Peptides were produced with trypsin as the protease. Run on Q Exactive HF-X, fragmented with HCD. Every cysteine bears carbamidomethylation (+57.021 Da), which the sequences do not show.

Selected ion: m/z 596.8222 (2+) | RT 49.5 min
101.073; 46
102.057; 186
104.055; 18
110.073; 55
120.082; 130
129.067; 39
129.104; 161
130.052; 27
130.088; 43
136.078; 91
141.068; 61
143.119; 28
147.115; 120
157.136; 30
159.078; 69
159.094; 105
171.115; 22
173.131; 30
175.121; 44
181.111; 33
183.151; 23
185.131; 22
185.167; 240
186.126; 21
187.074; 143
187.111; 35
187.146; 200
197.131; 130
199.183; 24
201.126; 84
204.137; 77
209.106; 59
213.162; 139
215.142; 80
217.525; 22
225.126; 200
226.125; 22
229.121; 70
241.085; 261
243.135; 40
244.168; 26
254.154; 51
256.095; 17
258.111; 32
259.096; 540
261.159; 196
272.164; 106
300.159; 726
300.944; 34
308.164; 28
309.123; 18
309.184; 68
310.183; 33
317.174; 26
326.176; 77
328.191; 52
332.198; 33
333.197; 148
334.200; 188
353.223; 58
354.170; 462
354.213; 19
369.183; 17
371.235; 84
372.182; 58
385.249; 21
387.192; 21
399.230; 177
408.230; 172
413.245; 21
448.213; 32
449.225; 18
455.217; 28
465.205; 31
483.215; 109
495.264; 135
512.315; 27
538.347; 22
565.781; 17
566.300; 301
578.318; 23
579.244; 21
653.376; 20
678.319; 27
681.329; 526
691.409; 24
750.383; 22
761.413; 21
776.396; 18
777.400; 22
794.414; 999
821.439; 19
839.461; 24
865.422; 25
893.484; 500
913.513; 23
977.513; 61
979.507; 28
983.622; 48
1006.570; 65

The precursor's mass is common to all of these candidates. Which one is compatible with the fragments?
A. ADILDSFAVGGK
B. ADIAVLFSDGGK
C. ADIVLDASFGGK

C = ADIVLDASFGGK.

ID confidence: very high
Annotation: 794.414 is y8, 300.159 is b3, 681.329 is y7, 893.484 is y9, 566.300 is y6, 185.167 is internal IV-28, 261.159 is y3, 399.230 is b4, 408.230 is y4, 129.104 is y1-18, 187.074 is b2, 213.162 is internal IV, 495.264 is y5, 120.082 is imm F, 147.115 is y1, 272.164 is a3, 201.126 is internal DI-28, 371.235 is a4, 204.137 is y2, 229.121 is internal DI, 159.078 is a2, 1006.570 is y10, 328.191 is internal DIV, 130.088 is y1-17, 187.111 is y2-17, 512.315 is b5, 387.192 is internal LDAS, 186.126 is y2-18